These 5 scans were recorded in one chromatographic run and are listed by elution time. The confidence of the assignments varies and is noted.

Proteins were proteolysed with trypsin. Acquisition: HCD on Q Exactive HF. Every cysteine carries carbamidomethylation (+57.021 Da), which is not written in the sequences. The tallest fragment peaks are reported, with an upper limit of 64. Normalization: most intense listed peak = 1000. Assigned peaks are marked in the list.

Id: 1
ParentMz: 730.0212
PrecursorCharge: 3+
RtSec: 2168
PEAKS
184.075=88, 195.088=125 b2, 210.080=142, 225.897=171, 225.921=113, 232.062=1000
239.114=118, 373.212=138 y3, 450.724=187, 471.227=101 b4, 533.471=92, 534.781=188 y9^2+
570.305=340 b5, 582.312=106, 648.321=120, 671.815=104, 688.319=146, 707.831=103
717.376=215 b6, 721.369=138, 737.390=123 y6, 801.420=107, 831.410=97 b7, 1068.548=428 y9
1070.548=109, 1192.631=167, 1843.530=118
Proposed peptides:
1. HGLYVFNCGAPSFHLNPEK as its M+1 isotope: very likely, 90%
Modifications: only the fixed ones | Molecular formula: C100H143N27O27S | Theoretical neutral mass: 2186.0367 Da | Neutral mass: 2187.042 Da (M+1 peak)

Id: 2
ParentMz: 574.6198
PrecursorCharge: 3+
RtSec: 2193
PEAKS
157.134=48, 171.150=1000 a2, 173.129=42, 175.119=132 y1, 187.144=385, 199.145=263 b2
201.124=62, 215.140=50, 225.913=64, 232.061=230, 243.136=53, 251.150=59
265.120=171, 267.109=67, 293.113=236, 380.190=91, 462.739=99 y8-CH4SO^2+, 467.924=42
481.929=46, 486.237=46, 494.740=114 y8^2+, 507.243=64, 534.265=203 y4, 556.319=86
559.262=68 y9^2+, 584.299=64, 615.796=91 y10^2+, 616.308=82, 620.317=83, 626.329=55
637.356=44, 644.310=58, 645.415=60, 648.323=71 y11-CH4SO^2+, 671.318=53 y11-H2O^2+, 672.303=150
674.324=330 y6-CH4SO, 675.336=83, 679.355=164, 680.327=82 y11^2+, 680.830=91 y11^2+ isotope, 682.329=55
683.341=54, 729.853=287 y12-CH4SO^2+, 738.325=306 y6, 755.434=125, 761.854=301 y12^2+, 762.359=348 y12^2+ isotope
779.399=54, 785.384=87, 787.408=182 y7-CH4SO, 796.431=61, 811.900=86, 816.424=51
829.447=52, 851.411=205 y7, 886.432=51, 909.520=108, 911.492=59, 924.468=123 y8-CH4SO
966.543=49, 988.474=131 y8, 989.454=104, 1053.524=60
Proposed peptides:
1. VVYELEHLGM[+15.9949]PFDR as its M+1 isotope: near certain, 99%
Modifications: oxidation on M10 | Molecular formula: C78H117N19O23S | Theoretical neutral mass: 1719.8290 Da | Neutral mass: 1720.838 Da (M+1 peak)

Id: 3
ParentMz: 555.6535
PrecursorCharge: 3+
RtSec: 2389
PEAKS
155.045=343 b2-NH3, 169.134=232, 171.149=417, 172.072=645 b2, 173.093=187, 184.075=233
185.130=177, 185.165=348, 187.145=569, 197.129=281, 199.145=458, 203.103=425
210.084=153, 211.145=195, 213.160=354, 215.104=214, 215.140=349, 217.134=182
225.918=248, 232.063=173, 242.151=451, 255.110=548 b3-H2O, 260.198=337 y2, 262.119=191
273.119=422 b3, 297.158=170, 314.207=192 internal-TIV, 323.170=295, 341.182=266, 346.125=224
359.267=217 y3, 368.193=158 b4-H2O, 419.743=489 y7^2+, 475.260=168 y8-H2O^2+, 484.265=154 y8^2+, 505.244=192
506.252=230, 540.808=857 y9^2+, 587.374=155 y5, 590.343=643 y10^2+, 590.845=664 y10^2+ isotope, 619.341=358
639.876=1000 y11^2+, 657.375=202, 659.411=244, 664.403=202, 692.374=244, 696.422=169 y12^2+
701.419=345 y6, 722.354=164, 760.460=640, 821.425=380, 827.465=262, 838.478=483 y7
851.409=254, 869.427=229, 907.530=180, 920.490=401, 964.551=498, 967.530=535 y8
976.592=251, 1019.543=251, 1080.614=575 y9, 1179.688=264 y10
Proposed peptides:
1. GNTIVVIEHNLDVIK as its M+1 isotope: near certain, 99%
Modifications: none | Molecular formula: C74H126N20O23 | Theoretical neutral mass: 1662.9305 Da | Neutral mass: 1663.939 Da (M+1 peak)

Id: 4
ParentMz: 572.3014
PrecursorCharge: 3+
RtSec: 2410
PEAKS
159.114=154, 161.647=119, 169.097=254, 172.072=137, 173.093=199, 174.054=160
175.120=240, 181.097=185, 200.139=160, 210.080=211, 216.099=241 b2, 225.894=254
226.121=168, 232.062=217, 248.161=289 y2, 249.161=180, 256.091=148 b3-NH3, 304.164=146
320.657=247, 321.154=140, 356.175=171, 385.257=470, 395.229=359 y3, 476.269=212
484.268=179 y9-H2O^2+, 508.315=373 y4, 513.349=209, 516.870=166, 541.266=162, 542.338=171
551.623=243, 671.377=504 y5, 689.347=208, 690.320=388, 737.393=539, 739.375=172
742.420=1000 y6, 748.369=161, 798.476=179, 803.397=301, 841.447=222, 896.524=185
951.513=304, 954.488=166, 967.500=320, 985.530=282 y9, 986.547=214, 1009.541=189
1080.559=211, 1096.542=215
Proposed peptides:
1. TNGNLGTAGSVAYLFTK as its M+1 isotope: very likely, 90%
Modifications: none | Molecular formula: C76H120N20O25 | Theoretical neutral mass: 1712.8733 Da | Neutral mass: 1713.882 Da (M+1 peak)

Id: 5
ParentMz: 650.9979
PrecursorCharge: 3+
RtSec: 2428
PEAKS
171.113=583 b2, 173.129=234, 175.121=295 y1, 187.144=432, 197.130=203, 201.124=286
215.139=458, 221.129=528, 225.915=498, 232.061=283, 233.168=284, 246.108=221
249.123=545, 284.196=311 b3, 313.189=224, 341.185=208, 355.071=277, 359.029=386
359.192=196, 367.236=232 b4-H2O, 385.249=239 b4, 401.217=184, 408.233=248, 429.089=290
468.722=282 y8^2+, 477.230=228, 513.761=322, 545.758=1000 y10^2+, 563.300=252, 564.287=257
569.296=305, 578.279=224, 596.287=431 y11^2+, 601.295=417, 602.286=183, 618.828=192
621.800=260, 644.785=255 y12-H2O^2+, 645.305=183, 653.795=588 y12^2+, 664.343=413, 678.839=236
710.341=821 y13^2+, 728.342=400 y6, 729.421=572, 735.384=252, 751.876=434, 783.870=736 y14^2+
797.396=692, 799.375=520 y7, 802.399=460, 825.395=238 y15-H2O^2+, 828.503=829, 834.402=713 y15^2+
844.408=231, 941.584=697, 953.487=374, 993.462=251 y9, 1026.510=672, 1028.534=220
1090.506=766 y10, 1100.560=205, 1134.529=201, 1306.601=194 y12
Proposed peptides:
1. GIITFLDTPGHASFTSMR: toss-up, 55%
2. GIITFLDTPGHAAFTSM[+15.9949]R: long shot, 35%
Neutral mass: 1949.972 Da